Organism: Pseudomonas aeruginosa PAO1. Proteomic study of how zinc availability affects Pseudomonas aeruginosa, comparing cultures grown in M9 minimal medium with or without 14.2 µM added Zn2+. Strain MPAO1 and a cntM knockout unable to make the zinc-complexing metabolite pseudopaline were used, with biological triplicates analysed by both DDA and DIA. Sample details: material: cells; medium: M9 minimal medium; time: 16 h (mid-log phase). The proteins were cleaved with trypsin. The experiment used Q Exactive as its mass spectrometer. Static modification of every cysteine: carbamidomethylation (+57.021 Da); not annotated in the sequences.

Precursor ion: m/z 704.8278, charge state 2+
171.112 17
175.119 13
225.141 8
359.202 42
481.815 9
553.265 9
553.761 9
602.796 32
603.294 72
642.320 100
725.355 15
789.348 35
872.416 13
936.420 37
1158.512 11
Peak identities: 175.12 -> y1, 359.20 -> y3, 642.32 -> y6, 789.35 -> y7, 936.42 -> y8, 171.11 -> b2, 725.36 -> y7-CH4SO
Proposed peptide: AVNSTFM[+15.9949]PGEPSR (firm)
PTMs: oxidation on M7
Formula: C59H93N17O21S
Matched intensity: 61%
Cleavages seen: 6 of 12
Neutral mass: 1407.641 Da
Residues whose order the peaks leave open: A1-V2, N3-T5, P8-E10, P11-S12